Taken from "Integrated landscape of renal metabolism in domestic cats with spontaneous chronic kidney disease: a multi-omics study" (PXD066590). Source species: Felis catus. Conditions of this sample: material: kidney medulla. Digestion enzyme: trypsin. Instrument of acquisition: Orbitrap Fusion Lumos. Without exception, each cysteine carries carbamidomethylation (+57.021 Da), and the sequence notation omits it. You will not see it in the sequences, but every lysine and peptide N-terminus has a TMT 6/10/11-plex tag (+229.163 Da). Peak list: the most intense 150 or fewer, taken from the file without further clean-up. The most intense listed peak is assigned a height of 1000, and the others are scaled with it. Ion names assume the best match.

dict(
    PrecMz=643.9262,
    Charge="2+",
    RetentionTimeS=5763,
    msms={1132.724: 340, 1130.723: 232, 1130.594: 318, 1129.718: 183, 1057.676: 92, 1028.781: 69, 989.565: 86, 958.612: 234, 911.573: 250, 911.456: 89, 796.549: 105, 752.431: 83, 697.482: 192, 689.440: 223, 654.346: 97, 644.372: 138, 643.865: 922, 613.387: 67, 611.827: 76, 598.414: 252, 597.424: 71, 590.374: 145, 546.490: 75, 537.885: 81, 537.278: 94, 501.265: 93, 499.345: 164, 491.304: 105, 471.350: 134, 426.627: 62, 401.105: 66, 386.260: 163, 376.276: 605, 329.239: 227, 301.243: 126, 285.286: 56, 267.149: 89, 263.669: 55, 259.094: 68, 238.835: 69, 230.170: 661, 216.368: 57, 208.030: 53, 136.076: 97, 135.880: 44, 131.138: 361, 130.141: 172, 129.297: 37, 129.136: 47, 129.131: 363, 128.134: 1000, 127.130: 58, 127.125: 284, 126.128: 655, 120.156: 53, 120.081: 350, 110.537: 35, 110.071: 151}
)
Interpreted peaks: 376.276 (y1 +K), 491.304 (y2 +D), 590.374 (y3 +V), 689.440 (y4 +V), 958.612 (y7 +GLV), 329.239 (b1 +V), 386.260 (b2 +G), 499.345 (b3 +L), 598.414 (b4 +V), 697.482 (b5 +V), 796.549 (b6 +V), 911.573 (b7 +D), 301.243 (a1), 471.350 (a3), 230.170 (cleaved tag), 126.128 (reporter ion), 127.125 (reporter ion), 127.130 (reporter ion), 128.134 (reporter ion), 129.131 (reporter ion), 129.136 (reporter ion), 130.141 (reporter ion), 131.138 (reporter ion)
Sequence: VGLVVVDK
Estimated probability: 0.99
Runners-up: -
Mods: only the fixed ones; Calculated monoisotopic mass: 1285.8375 Da; Cleavages seen: 7 of 7; Protein: Complement C3 (C3, A0ABI8ASK7); Location: 594-601; Order not shown by the fragments: none